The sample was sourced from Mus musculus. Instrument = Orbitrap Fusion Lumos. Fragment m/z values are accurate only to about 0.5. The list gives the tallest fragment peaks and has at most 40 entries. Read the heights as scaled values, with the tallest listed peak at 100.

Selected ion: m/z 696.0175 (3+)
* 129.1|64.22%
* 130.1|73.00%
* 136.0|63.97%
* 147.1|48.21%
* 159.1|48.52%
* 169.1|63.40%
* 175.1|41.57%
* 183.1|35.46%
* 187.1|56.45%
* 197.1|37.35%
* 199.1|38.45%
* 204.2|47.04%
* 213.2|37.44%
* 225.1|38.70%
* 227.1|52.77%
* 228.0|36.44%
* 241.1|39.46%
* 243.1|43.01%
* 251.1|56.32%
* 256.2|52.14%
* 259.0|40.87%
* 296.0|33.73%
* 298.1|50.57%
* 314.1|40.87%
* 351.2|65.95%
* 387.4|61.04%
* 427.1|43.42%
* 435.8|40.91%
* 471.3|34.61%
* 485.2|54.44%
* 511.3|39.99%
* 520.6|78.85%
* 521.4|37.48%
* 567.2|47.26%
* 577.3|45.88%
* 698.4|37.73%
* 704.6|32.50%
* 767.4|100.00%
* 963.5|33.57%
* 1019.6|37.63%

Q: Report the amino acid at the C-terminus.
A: K = lysine.

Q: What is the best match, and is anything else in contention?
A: {"HSTQIHS(+79.97)PVAIIELEFGK": "98%"}

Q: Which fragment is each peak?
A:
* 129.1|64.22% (y1-H2O)
* 130.1|73.00% (n/a)
* 136.0|63.97% (n/a)
* 147.1|48.21% (y1)
* 159.1|48.52% (n/a)
* 169.1|63.40% (n/a)
* 175.1|41.57% (n/a)
* 183.1|35.46% (n/a)
* 187.1|56.45% (n/a)
* 197.1|37.35% (a2)
* 199.1|38.45% (n/a)
* 204.2|47.04% (y2)
* 213.2|37.44% (n/a)
* 225.1|38.70% (b2)
* 227.1|52.77% (n/a)
* 228.0|36.44% (n/a)
* 241.1|39.46% (n/a)
* 243.1|43.01% (n/a)
* 251.1|56.32% (n/a)
* 256.2|52.14% (n/a)
* 259.0|40.87% (n/a)
* 296.0|33.73% (n/a)
* 298.1|50.57% (a3)
* 314.1|40.87% (n/a)
* 351.2|65.95% (y3)
* 387.4|61.04% (b7-H3PO4++)
* 427.1|43.42% (n/a)
* 435.8|40.91% (n/a)
* 471.3|34.61% (n/a)
* 485.2|54.44% (n/a)
* 511.3|39.99% (n/a)
* 520.6|78.85% (n/a)
* 521.4|37.48% (n/a)
* 567.2|47.26% (b5)
* 577.3|45.88% (b11-H3PO4++)
* 698.4|37.73% (b13-H3PO4++)
* 704.6|32.50% (n/a)
* 767.4|100.00% (n/a)
* 963.5|33.57% (n/a)
* 1019.6|37.63% (y9)

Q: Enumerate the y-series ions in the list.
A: y1, y2, y3 and y9.

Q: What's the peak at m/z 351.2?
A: The ion observed at m/z 351.2 is y3. It represents the last 3 residues (FGK), charge 1+.

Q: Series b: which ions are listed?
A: b2 and b5.